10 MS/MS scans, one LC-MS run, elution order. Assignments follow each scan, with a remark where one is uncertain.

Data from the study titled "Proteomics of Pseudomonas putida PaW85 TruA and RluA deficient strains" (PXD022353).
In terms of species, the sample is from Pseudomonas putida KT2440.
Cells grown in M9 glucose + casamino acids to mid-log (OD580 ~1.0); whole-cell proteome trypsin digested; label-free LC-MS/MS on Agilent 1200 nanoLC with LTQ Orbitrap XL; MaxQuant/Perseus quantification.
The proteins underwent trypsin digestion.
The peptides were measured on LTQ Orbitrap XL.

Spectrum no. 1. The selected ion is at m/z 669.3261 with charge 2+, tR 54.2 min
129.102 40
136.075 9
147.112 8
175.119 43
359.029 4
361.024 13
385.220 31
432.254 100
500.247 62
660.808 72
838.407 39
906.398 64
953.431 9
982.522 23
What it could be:
1. RLDDYQN[+0.9840]GTVR (confidence 80%)
Precursor neutral mass: 1336.638 Da
Fragment matches:
imm Y	136.075
y1	175.119
b3	385.220
y4	432.254
b4	500.247
precursor-NH3 2+	660.808
y7	838.407
b7	906.398
y8	953.431

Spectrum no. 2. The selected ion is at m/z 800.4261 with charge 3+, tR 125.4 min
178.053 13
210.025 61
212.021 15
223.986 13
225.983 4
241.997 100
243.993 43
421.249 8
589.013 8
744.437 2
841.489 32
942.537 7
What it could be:
1. ALDAQQAKVDDTSLTPSAQVLAR via the M+1 peak (confidence 60%)
Precursor neutral mass: 2398.256 Da (M+1 peak)
Fragment matches:
y8 2+	421.249
y7	744.437
y8	841.489
y9	942.537

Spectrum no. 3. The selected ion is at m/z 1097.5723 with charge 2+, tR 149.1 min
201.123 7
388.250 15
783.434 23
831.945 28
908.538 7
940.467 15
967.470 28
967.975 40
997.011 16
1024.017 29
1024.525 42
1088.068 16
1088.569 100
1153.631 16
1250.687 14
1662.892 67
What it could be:
1. SIIGC[+57.0215]PSVEGVADRINHQIK via the M+1 peak (confidence 90%)
Calculated mass: 2192.1372 Da; Precursor neutral mass: 2193.130 Da (M+1 peak)
Fragment matches:
b2	201.123
y3	388.250
y15 2+	831.945
y7	908.538
y17 2+	940.467
b18 2+	967.470
b18 2+ 13C	967.975
y18 2+	997.011
b19 2+	1024.017
b19 2+ 13C	1024.525
precursor-H2O 2+	1088.068
precursor-NH3 2+	1088.569
y11	1250.687
y15	1662.892

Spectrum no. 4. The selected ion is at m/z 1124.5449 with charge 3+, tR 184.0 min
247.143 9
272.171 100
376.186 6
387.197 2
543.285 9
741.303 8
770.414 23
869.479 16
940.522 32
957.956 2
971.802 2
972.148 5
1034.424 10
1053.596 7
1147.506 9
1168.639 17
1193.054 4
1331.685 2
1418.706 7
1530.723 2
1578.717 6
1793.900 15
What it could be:
1. DDANIENYVTEKALDGLFEM[+15.9949]IGKQEQNIR via the M+2 peak (confidence 25%)
2. DDANIEN[+0.9840]YVTEKALDGLFEM[+15.9949]IGKQEQNIR via the M+1 peak (confidence 10%)
3. DDAN[+0.9840]IENYVTEKALDGLFEM[+15.9949]IGKQEQNIR via the M+1 peak (confidence 10%)
Precursor neutral mass: 3370.613 Da (M+2 peak)
Fragment matches, taking the likeliest candidate:
b9	1034.424
y10-CH4SO	1168.639
y15	1793.900

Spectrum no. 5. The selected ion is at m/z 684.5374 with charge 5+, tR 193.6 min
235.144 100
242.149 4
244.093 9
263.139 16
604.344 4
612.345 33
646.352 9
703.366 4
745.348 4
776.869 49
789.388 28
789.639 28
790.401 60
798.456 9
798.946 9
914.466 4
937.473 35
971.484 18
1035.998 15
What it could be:
1. YVNEVAYREFITEHLPQNEFFGESVRDK via the M+2 peak (confidence 55%)
Precursor neutral mass: 3417.651 Da (M+2 peak)
Fragment matches:
a2	235.144
NE internal	244.093
b2	263.139
y5	604.344
y13 2+	776.869
y7	790.401
y22 3+	914.466
y8	937.473

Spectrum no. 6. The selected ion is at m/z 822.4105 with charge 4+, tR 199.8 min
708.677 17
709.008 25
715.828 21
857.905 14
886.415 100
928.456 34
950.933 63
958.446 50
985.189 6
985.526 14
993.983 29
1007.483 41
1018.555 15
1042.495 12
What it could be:
1. GVSLTN[+0.9840]TSIDGLLLEGGQVSFTHPYNQSGHR via the M+1 peak (confidence 35%)
2. GVSLTNTSIDGLLLEGGQVSFTHPYNQSGHR via the M+2 peak (confidence 25%)
Precursor neutral mass: 3285.613 Da (M+1 peak)
Fragment matches, taking the likeliest candidate:
y12 2+	715.828
y15 2+	857.905
y16 2+	886.415
y17 2+	950.933
y8	958.446
y18 2+	1007.483

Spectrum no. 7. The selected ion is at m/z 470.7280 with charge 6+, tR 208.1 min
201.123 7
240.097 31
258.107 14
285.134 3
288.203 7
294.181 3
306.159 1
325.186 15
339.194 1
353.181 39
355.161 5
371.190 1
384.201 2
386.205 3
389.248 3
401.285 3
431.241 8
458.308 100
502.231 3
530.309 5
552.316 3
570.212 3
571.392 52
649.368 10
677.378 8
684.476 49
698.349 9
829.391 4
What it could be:
1. WFNDEKGYGFITPAGGGDDLFVHFK via the M+2 peak (confidence 55%)
Precursor neutral mass: 2818.324 Da (M+2 peak)
Fragment matches:
y2	294.181
a2	306.159
y5 2+	339.194
y3	431.241
y4	530.309
y5	677.378

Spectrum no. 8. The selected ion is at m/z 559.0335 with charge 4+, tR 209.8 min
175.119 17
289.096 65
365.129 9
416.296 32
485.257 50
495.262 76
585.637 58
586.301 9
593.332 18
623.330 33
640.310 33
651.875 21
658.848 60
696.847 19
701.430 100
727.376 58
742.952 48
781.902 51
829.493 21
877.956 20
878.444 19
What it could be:
1. C[+57.0215]GFLGMLHMEIIQERLER via the M+1 peak (confidence 90%)
Calculated mass: 2231.1013 Da; Precursor neutral mass: 2232.105 Da (M+1 peak)
Fragment matches:
y1	175.119
b3	365.129
y11 3+	485.257
y14 3+	585.637
y9 2+	593.332
y15 3+	623.330
y10 2+	658.848
y11 2+	727.376
y14 2+	877.956

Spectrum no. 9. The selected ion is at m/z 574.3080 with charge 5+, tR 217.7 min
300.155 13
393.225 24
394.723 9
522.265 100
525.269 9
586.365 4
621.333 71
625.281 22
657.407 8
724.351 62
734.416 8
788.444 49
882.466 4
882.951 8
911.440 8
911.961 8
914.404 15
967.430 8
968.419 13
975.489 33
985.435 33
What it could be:
1. AIDAN[+0.9840]GLRPVVDKHFELEQIVEAFR (confidence 70%)
2. AIDANGLRPVVDKHFELEQIVEAFR via the M+1 peak (confidence 20%)
Precursor neutral mass: 2866.504 Da
Fragment matches, taking the likeliest candidate:
b3	300.155
y3	393.225
y4	522.265
y5	621.333
y6	734.416

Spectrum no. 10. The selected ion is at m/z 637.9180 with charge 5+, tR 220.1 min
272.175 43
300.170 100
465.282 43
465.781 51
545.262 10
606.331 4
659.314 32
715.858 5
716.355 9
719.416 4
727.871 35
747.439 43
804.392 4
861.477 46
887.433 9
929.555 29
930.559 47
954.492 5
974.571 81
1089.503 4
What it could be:
1. GVVNREDLAEQSIDDLLDIDGIDEERAGK via the M+1 peak (confidence 60%)
Precursor neutral mass: 3184.554 Da (M+1 peak)
Fragment matches:
y10 2+	545.262
y12 2+	659.314
y13 2+	715.858
y13 2+ 13C	716.355
y7	804.392
y16 2+	887.433
b9	954.492
y10	1089.503